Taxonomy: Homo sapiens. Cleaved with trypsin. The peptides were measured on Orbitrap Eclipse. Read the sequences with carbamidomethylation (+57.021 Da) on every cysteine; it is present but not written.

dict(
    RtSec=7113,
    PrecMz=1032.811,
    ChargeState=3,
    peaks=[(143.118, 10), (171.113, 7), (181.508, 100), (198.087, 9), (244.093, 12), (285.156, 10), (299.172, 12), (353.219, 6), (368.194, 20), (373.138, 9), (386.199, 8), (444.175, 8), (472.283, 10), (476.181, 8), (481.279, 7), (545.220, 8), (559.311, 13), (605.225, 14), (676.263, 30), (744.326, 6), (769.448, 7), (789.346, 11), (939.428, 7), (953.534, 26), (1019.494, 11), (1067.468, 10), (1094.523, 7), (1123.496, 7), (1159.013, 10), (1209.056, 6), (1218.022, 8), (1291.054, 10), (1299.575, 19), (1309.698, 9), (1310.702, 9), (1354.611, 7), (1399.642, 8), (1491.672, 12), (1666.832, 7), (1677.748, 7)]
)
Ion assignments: 939.428 [y8], 1067.468 [y9], 1354.611 [y11], 1491.672 [y12], 1677.748 [y14], 1299.575 [y22^2], 1399.642 [y24^2], 171.113 [b2], 299.172 [b3], 386.199 [b4], 1291.054 [y22-NH3^2], 368.194 [b4-H2O], 481.279 [b5-H2O], 143.118 [a2]
Likeliest peptide: GLQSIFQEQGMAESVHTWQDHGYLATY
P(correct): 0.90
Modified residues: none
Monoisotopic mass: 3095.4083 Da
Explained intensity: 28%
Backbone bonds with an ion: 9 of 26
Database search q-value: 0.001
Protein: Spermine synthase (SMS, P52788)
Position in protein: 25-51
Protein's organism: Homo sapiens
Observed mass: 3095.411 Da
Peptide ends: one end was not made by the enzyme
Order taken from the database: G1-L2, F6-E13, S14-V15, T17-W18, D20-Y27